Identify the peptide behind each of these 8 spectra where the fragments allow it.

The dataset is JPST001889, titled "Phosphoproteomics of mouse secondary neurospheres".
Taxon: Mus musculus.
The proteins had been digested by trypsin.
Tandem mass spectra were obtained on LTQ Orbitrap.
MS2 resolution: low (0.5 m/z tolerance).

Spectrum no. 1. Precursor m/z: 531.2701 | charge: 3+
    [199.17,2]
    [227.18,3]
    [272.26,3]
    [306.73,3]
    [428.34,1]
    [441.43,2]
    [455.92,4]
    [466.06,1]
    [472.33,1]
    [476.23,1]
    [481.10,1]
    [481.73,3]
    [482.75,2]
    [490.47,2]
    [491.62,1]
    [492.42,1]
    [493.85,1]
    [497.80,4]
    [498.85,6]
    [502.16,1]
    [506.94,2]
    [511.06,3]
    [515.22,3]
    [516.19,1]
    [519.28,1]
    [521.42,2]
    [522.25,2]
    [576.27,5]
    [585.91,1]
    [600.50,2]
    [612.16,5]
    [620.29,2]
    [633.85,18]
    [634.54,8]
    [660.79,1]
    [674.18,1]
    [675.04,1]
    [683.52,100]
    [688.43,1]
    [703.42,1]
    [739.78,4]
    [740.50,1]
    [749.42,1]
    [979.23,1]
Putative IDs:
1) LLVDNQGLSGRS[+79.9663]PR	likely
2) LLVDNQGLS[+79.9663]GRSPR	unlikely
Taxon: Mus musculus
Peak annotations, taking the likeliest candidate:
    [199.17,2] ?
    [227.18,3] b2
    [272.26,3] y2
    [306.73,3] ?
    [428.34,1] ?
    [441.43,2] ?
    [455.92,4] ?
    [466.06,1] ?
    [472.33,1] ?
    [476.23,1] ?
    [481.10,1] ?
    [481.73,3] ?
    [482.75,2] ?
    [490.47,2] b10-H2O++
    [491.62,1] ?
    [492.42,1] ?
    [493.85,1] ?
    [497.80,4] ?
    [498.85,6] ?
    [502.16,1] ?
    [506.94,2] ?
    [511.06,3] ?
    [515.22,3] ?
    [516.19,1] ?
    [519.28,1] ?
    [521.42,2] ?
    [522.25,2] ?
    [576.27,5] y10++
    [585.91,1] ?
    [600.50,2] ?
    [612.16,5] b12-H3PO4++
    [620.29,2] ?
    [633.85,18] y11++
    [634.54,8] ?
    [660.79,1] ?
    [674.18,1] ?
    [675.04,1] ?
    [683.52,100] b6 or y12++
    [688.43,1] ?
    [703.42,1] ?
    [739.78,4] ?
    [740.50,1] b7
    [749.42,1] ?
    [979.23,1] ?

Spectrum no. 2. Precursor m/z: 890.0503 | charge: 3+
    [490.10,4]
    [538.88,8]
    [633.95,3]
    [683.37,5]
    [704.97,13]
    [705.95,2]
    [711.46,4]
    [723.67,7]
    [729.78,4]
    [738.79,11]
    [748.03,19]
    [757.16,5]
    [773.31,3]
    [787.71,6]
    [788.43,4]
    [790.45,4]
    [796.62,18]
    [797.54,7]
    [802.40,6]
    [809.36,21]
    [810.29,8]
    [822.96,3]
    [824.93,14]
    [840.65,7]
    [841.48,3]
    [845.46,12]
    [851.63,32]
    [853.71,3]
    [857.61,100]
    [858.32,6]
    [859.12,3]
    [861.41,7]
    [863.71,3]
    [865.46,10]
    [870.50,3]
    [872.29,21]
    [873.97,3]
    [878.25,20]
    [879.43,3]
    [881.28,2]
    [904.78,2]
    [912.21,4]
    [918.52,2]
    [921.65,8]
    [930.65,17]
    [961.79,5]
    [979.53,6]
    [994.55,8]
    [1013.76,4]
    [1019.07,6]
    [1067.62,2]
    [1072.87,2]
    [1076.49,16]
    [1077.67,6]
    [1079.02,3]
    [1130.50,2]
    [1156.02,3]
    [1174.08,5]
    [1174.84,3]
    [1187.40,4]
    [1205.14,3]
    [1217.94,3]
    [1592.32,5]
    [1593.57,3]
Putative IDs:
1) S[+79.9663]PGSGSQSSGWHEVEPGLPS[+79.9663]PSTLK	likely
2) S[+79.9663]PGSGSQSSGWHEVEPGLPSPS[+79.9663]TLK	unlikely
3) S[+79.9663]PGSGSQSSGWHEVEPGLPSPST[+79.9663]LK	unlikely
Taxon: Mus musculus
Peak annotations, taking the likeliest candidate:
    [490.10,4] ?
    [538.88,8] ?
    [633.95,3] b13-H3PO4++
    [683.37,5] ?
    [704.97,13] ?
    [705.95,2] ?
    [711.46,4] y7-H3PO4
    [723.67,7] ?
    [729.78,4] ?
    [738.79,11] ?
    [748.03,19] b15-H3PO4++
    [757.16,5] b9-H3PO4
    [773.31,3] ?
    [787.71,6] ?
    [788.43,4] ?
    [790.45,4] ?
    [796.62,18] b16-H3PO4++ or b15++
    [797.54,7] ?
    [802.40,6] ?
    [809.36,21] y7
    [810.29,8] y7 isotope
    [822.96,3] ?
    [824.93,14] b17-H3PO4++
    [840.65,7] ?
    [841.48,3] ?
    [845.46,12] b16++
    [851.63,32] ?
    [853.71,3] ?
    [857.61,100] prec-H3PO4+++
    [858.32,6] ?
    [859.12,3] ?
    [861.41,7] ?
    [863.71,3] ?
    [865.46,10] ?
    [870.50,3] ?
    [872.29,21] ?
    [873.97,3] b17++
    [878.25,20] ?
    [879.43,3] ?
    [881.28,2] ?
    [904.78,2] ?
    [912.21,4] b10
    [918.52,2] ?
    [921.65,8] ?
    [930.65,17] b18++
    [961.79,5] ?
    [979.53,6] y9
    [994.55,8] y18++
    [1013.76,4] ?
    [1019.07,6] ?
    [1067.62,2] ?
    [1072.87,2] ?
    [1076.49,16] y10
    [1077.67,6] y10 isotope
    [1079.02,3] ?
    [1130.50,2] y21++
    [1156.02,3] b23-H3PO4++
    [1174.08,5] y22++
    [1174.84,3] ?
    [1187.40,4] ?
    [1205.14,3] b23++
    [1217.94,3] ?
    [1592.32,5] ?
    [1593.57,3] ?

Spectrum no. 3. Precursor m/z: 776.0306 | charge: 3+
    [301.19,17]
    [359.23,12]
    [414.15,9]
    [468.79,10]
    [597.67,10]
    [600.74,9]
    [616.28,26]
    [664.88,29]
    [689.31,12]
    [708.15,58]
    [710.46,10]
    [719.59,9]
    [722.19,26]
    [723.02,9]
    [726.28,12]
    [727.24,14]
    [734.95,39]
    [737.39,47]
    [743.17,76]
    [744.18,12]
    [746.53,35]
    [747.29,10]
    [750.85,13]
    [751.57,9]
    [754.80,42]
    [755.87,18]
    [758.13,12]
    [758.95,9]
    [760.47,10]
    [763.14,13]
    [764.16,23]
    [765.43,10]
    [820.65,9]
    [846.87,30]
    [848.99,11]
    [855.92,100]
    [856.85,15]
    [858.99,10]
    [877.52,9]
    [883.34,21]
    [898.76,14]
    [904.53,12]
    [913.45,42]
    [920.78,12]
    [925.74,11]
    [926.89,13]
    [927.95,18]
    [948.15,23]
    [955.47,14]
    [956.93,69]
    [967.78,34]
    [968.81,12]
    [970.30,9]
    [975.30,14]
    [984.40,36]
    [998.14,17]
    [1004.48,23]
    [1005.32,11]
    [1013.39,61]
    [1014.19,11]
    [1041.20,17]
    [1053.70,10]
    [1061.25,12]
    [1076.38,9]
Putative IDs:
1) NSVLSDPGLDS[+79.9663]PQTS[+79.9663]PVILAR	probable
2) NSVLSDPGLDS[+79.9663]PQT[+79.9663]SPVILAR	unlikely
Formula: C93H158N26O39P2; Error: +1.9 ppm; Matched intensity: 48%; Taxon: Mus musculus
Peak annotations, taking the likeliest candidate:
    [301.19,17] b3
    [359.23,12] y3
    [414.15,9] b4
    [468.79,10] ?
    [597.67,10] ?
    [600.74,9] ?
    [616.28,26] b6
    [664.88,29] y11++
    [689.31,12] ?
    [708.15,58] ?
    [710.46,10] ?
    [719.59,9] ?
    [722.19,26] y12++
    [723.02,9] ?
    [726.28,12] ?
    [727.24,14] ?
    [734.95,39] ?
    [737.39,47] y7-H3PO4 or b14-H2O++
    [743.17,76] prec-H3PO4+++
    [744.18,12] ?
    [746.53,35] b14++
    [747.29,10] ?
    [750.85,13] ?
    [751.57,9] ?
    [754.80,42] ?
    [755.87,18] ?
    [758.13,12] ?
    [758.95,9] ?
    [760.47,10] ?
    [763.14,13] ?
    [764.16,23] ?
    [765.43,10] ?
    [820.65,9] ?
    [846.87,30] ?
    [848.99,11] ?
    [855.92,100] y15++
    [856.85,15] ?
    [858.99,10] ?
    [877.52,9] ?
    [883.34,21] b9
    [898.76,14] ?
    [904.53,12] ?
    [913.45,42] y16++
    [920.78,12] ?
    [925.74,11] ?
    [926.89,13] ?
    [927.95,18] b17++
    [948.15,23] ?
    [955.47,14] ?
    [956.93,69] y17++
    [967.78,34] ?
    [968.81,12] ?
    [970.30,9] ?
    [975.30,14] ?
    [984.40,36] b18++
    [998.14,17] ?
    [1004.48,23] ?
    [1005.32,11] ?
    [1013.39,61] y18++
    [1014.19,11] ?
    [1041.20,17] b19++
    [1053.70,10] ?
    [1061.25,12] ?
    [1076.38,9] b20++

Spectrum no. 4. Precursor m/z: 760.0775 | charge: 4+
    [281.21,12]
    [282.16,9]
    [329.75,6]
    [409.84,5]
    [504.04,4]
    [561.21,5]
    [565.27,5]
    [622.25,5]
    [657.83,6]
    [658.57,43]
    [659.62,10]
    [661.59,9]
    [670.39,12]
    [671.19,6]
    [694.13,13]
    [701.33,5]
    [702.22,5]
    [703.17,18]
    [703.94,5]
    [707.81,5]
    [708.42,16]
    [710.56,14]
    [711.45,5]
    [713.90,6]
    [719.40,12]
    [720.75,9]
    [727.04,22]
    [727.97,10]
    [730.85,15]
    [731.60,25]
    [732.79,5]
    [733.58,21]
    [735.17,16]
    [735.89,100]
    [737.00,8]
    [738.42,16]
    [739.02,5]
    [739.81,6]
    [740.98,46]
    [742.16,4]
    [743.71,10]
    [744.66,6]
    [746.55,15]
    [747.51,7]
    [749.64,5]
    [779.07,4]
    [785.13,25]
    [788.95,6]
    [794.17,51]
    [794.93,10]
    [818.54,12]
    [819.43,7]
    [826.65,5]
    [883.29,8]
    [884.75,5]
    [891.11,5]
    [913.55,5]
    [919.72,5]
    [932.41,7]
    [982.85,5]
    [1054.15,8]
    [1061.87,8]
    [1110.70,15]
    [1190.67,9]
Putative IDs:
1) AEREDSDGQGNHRENS[+79.9663]PFLC[+57.0215]PLDASR	likely
2) AEREDS[+79.9663]DGQGNHRENSPFLC[+57.0215]PLDASR	unlikely
Taxon: Mus musculus
Peak annotations, taking the likeliest candidate:
    [281.21,12] y5++
    [282.16,9] ?
    [329.75,6] y6++
    [409.84,5] y7++
    [504.04,4] ?
    [561.21,5] y5
    [565.27,5] ?
    [622.25,5] ?
    [657.83,6] ?
    [658.57,43] y6
    [659.62,10] y6 isotope
    [661.59,9] ?
    [670.39,12] b6-H2O or b18-H3PO4+++
    [671.19,6] ?
    [694.13,13] ?
    [701.33,5] ?
    [702.22,5] ?
    [703.17,18] b18+++
    [703.94,5] ?
    [707.81,5] ?
    [708.42,16] ?
    [710.56,14] ?
    [711.45,5] ?
    [713.90,6] ?
    [719.40,12] ?
    [720.75,9] ?
    [727.04,22] b13++ or y18+++
    [727.97,10] ?
    [730.85,15] ?
    [731.60,25] ?
    [732.79,5] ?
    [733.58,21] ?
    [735.17,16] ?
    [735.89,100] prec-H3PO4++++
    [737.00,8] ?
    [738.42,16] ?
    [739.02,5] ?
    [739.81,6] ?
    [740.98,46] b19+++
    [742.16,4] ?
    [743.71,10] ?
    [744.66,6] ?
    [746.55,15] ?
    [747.51,7] ?
    [749.64,5] ?
    [779.07,4] ?
    [785.13,25] ?
    [788.95,6] ?
    [794.17,51] b20+++
    [794.93,10] ?
    [818.54,12] y7
    [819.43,7] y7 isotope
    [826.65,5] ?
    [883.29,8] ?
    [884.75,5] ?
    [891.11,5] y15-H3PO4++
    [913.55,5] y8-H2O
    [919.72,5] ?
    [932.41,7] ?
    [982.85,5] ?
    [1054.15,8] b18++
    [1061.87,8] b19-H3PO4++
    [1110.70,15] b19++
    [1190.67,9] b20++

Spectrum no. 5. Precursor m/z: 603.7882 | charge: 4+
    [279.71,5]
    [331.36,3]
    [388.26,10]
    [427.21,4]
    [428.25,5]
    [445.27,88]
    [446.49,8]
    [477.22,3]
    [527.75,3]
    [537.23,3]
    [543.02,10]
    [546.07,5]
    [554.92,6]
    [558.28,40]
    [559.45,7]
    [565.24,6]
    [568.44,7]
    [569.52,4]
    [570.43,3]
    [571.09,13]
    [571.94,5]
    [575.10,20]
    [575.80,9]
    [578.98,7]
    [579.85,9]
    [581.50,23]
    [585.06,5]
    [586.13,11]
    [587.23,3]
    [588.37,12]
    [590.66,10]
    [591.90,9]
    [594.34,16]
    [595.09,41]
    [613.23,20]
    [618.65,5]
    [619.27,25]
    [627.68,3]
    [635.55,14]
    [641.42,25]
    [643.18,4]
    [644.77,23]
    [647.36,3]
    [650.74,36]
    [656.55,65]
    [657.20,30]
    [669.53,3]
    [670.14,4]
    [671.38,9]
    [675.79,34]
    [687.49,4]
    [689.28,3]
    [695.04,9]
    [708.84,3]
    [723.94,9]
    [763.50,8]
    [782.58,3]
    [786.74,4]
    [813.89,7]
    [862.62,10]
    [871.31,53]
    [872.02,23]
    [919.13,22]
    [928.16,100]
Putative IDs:
1) S[+79.9663]KESLQEAGKSDANTDLIGGSPK	possible
2) SKES[+79.9663]LQEAGKSDANTDLIGGSPK	unlikely
3) SKESLQEAGKS[+79.9663]DANTDLIGGSPK	unlikely
Taxon: Mus musculus
Peak annotations, taking the likeliest candidate:
    [279.71,5] ?
    [331.36,3] y3
    [388.26,10] y4
    [427.21,4] y5-H2O
    [428.25,5] ?
    [445.27,88] y5
    [446.49,8] ?
    [477.22,3] ?
    [527.75,3] ?
    [537.23,3] ?
    [543.02,10] ?
    [546.07,5] ?
    [554.92,6] ?
    [558.28,40] y6
    [559.45,7] y6 isotope
    [565.24,6] ?
    [568.44,7] ?
    [569.52,4] ?
    [570.43,3] ?
    [571.09,13] ?
    [571.94,5] ?
    [575.10,20] ?
    [575.80,9] ?
    [578.98,7] ?
    [579.85,9] ?
    [581.50,23] b16+++
    [585.06,5] ?
    [586.13,11] ?
    [587.23,3] ?
    [588.37,12] ?
    [590.66,10] ?
    [591.90,9] ?
    [594.34,16] y12++
    [595.09,41] ?
    [613.23,20] b11++ or b17-H2O+++
    [618.65,5] ?
    [619.27,25] b17+++
    [627.68,3] ?
    [635.55,14] ?
    [641.42,25] ?
    [643.18,4] ?
    [644.77,23] ?
    [647.36,3] ?
    [650.74,36] ?
    [656.55,65] ?
    [657.20,30] ?
    [669.53,3] ?
    [670.14,4] ?
    [671.38,9] y7
    [675.79,34] b19+++
    [687.49,4] ?
    [689.28,3] ?
    [695.04,9] ?
    [708.84,3] ?
    [723.94,9] b21+++
    [763.50,8] b14++
    [782.58,3] ?
    [786.74,4] ?
    [813.89,7] b15++
    [862.62,10] b16-H2O++
    [871.31,53] b16++
    [872.02,23] ?
    [919.13,22] b17-H2O++
    [928.16,100] b17++

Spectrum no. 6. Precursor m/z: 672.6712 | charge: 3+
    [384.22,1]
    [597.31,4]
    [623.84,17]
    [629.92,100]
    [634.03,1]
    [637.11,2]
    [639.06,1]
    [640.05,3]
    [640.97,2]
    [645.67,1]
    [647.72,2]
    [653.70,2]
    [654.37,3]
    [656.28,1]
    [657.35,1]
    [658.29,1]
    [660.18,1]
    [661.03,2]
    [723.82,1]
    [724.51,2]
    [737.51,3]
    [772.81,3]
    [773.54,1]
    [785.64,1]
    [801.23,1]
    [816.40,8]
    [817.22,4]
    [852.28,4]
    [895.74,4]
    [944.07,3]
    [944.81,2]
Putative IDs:
1) RRASTQFSFVY[+79.9663]LAHPR	unlikely
2) RRASTQFS[+79.9663]FVYLAHPR	unlikely
3) RRAST[+79.9663]QFSFVYLAHPR	unlikely
4) RRAS[+79.9663]TQFSFVYLAHPR	unlikely
Peak annotations, taking the likeliest candidate:
    [384.22,1] ?
    [597.31,4] ?
    [623.84,17] ?
    [629.92,100] ?
    [634.03,1] ?
    [637.11,2] ?
    [639.06,1] ?
    [640.05,3] ?
    [640.97,2] ?
    [645.67,1] ?
    [647.72,2] ?
    [653.70,2] ?
    [654.37,3] ?
    [656.28,1] ?
    [657.35,1] ?
    [658.29,1] ?
    [660.18,1] ?
    [661.03,2] ?
    [723.82,1] ?
    [724.51,2] ?
    [737.51,3] ?
    [772.81,3] ?
    [773.54,1] ?
    [785.64,1] ?
    [801.23,1] ?
    [816.40,8] ?
    [817.22,4] ?
    [852.28,4] y14++
    [895.74,4] ?
    [944.07,3] ?
    [944.81,2] ?

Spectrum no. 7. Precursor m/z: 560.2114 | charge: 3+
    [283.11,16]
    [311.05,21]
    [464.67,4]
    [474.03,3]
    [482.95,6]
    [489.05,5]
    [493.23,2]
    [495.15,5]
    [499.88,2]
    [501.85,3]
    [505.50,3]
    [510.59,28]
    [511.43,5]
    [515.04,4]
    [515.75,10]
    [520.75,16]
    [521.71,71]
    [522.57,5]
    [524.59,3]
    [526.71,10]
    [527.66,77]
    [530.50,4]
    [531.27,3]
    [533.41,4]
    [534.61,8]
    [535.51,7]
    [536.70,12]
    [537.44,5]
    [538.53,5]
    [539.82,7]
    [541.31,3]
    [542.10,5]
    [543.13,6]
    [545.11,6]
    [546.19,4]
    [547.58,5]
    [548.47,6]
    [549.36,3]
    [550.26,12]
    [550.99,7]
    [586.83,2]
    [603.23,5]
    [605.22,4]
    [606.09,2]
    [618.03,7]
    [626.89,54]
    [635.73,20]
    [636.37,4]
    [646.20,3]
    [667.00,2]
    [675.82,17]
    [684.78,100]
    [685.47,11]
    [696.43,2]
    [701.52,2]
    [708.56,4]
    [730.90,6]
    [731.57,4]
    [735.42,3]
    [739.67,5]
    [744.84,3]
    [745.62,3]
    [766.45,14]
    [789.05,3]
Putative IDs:
1) FYYSS[+79.9663]GSSS[+79.9663]PTHAK	unlikely
2) FYYSSGS[+79.9663]SS[+79.9663]PTHAK	unlikely
3) FYYSSGSS[+79.9663]S[+79.9663]PTHAK	unlikely
4) FYYSSGSSS[+79.9663]PT[+79.9663]HAK	unlikely
Peak annotations, taking the likeliest candidate:
    [283.11,16] a2
    [311.05,21] b2
    [464.67,4] ?
    [474.03,3] ?
    [482.95,6] ?
    [489.05,5] ?
    [493.23,2] ?
    [495.15,5] ?
    [499.88,2] ?
    [501.85,3] ?
    [505.50,3] ?
    [510.59,28] ?
    [511.43,5] ?
    [515.04,4] ?
    [515.75,10] ?
    [520.75,16] ?
    [521.71,71] ?
    [522.57,5] ?
    [524.59,3] ?
    [526.71,10] ?
    [527.66,77] prec-H3PO4+++
    [530.50,4] ?
    [531.27,3] ?
    [533.41,4] ?
    [534.61,8] ?
    [535.51,7] ?
    [536.70,12] ?
    [537.44,5] ?
    [538.53,5] ?
    [539.82,7] ?
    [541.31,3] ?
    [542.10,5] ?
    [543.13,6] ?
    [545.11,6] ?
    [546.19,4] ?
    [547.58,5] ?
    [548.47,6] ?
    [549.36,3] ?
    [550.26,12] ?
    [550.99,7] ?
    [586.83,2] ?
    [603.23,5] ?
    [605.22,4] ?
    [606.09,2] ?
    [618.03,7] ?
    [626.89,54] ?
    [635.73,20] y12-H3PO4++
    [636.37,4] ?
    [646.20,3] ?
    [667.00,2] ?
    [675.82,17] y12-H2O++
    [684.78,100] y12++
    [685.47,11] ?
    [696.43,2] ?
    [701.52,2] ?
    [708.56,4] ?
    [730.90,6] ?
    [731.57,4] ?
    [735.42,3] ?
    [739.67,5] ?
    [744.84,3] ?
    [745.62,3] ?
    [766.45,14] y13++
    [789.05,3] ?

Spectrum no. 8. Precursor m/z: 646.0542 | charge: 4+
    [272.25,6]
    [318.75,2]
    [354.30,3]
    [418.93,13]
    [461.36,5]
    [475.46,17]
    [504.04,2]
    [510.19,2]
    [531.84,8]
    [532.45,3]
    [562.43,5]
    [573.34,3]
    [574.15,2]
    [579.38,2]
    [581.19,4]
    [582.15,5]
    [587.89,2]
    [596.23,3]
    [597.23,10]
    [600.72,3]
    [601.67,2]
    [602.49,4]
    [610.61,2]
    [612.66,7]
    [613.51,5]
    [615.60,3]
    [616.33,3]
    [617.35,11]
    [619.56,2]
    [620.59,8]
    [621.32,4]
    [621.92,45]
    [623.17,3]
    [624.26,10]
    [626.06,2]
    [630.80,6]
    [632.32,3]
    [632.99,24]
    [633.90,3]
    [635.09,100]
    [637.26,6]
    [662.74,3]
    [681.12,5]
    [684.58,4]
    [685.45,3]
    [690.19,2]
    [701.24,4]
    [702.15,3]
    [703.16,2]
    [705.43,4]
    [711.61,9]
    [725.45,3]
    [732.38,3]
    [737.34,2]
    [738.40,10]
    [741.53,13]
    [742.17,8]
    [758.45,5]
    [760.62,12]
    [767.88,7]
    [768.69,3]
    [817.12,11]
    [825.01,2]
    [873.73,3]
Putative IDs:
1) ARVDHGAEIITQS[+79.9663]PSRSSVAS[+79.9663]PR	possible
2) ARVDHGAEIIT[+79.9663]QSPSRSSVAS[+79.9663]PR	unlikely
3) ARVDHGAEIITQS[+79.9663]PS[+79.9663]RSSVASPR	unlikely
4) ARVDHGAEIITQS[+79.9663]PSRS[+79.9663]SVASPR	unlikely
Peak annotations, taking the likeliest candidate:
    [272.25,6] y2
    [318.75,2] ?
    [354.30,3] ?
    [418.93,13] b8++
    [461.36,5] ?
    [475.46,17] b9++
    [504.04,2] ?
    [510.19,2] y4
    [531.84,8] ?
    [532.45,3] ?
    [562.43,5] ?
    [573.34,3] ?
    [574.15,2] ?
    [579.38,2] b5
    [581.19,4] ?
    [582.15,5] ?
    [587.89,2] ?
    [596.23,3] ?
    [597.23,10] ?
    [600.72,3] ?
    [601.67,2] ?
    [602.49,4] ?
    [610.61,2] ?
    [612.66,7] ?
    [613.51,5] ?
    [615.60,3] ?
    [616.33,3] ?
    [617.35,11] ?
    [619.56,2] ?
    [620.59,8] ?
    [621.32,4] ?
    [621.92,45] prec-H3PO4++++
    [623.17,3] ?
    [624.26,10] ?
    [626.06,2] ?
    [630.80,6] ?
    [632.32,3] ?
    [632.99,24] ?
    [633.90,3] ?
    [635.09,100] ?
    [637.26,6] ?
    [662.74,3] ?
    [681.12,5] ?
    [684.58,4] ?
    [685.45,3] ?
    [690.19,2] ?
    [701.24,4] ?
    [702.15,3] ?
    [703.16,2] ?
    [705.43,4] ?
    [711.61,9] y13-H3PO4++
    [725.45,3] ?
    [732.38,3] ?
    [737.34,2] ?
    [738.40,10] ?
    [741.53,13] ?
    [742.17,8] ?
    [758.45,5] ?
    [760.62,12] y13++
    [767.88,7] ?
    [768.69,3] ?
    [817.12,11] y14++
    [825.01,2] ?
    [873.73,3] ?